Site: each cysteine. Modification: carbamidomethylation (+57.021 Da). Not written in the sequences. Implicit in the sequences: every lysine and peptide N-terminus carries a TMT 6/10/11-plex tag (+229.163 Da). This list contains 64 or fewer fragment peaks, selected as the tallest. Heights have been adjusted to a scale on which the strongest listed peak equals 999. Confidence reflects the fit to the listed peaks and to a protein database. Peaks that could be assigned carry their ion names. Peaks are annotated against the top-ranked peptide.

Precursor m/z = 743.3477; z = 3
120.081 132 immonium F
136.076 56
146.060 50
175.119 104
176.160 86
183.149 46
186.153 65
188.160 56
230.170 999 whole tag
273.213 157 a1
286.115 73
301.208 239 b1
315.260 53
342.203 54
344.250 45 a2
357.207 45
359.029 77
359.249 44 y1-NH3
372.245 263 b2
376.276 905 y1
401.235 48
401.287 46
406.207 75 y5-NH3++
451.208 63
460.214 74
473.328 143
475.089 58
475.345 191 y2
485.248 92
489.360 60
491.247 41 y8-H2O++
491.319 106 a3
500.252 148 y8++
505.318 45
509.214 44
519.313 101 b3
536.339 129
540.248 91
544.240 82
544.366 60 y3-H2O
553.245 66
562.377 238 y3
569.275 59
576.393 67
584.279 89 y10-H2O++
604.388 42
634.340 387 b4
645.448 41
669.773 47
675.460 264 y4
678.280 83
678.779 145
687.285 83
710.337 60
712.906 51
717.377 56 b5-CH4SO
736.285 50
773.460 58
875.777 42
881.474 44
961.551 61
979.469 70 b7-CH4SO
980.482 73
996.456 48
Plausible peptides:
1. AAFDM[Oxidation]FDADGGGDISVK, carrying a calcium ion in place of two protons (+37.947 Da) at an undetermined site, probability 90%
Taxon: Mus musculus

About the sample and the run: Sample organism: Mus musculus. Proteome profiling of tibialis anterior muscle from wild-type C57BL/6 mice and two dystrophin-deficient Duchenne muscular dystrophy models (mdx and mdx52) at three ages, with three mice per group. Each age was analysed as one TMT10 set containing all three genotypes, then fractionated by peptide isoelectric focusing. The peptides result from digestion with trypsin. Acquisition: HCD on Q Exactive.